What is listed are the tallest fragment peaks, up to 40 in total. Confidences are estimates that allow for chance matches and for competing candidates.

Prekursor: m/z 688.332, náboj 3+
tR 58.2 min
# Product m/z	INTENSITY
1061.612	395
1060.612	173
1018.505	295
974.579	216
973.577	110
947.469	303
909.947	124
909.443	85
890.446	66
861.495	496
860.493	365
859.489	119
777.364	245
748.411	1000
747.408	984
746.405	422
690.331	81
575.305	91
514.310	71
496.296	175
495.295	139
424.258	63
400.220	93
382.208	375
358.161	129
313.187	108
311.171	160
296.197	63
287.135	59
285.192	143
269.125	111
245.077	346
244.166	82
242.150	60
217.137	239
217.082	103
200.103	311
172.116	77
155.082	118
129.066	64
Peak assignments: no ion series assigned
Plausible peptides: not identified

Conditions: Derived from Moorella thermoacetica ATCC 39073. Sample conditions: strain: ATCC 39073. Protease for the digest: trypsin. Measured on Orbitrap Fusion Lumos (HCD).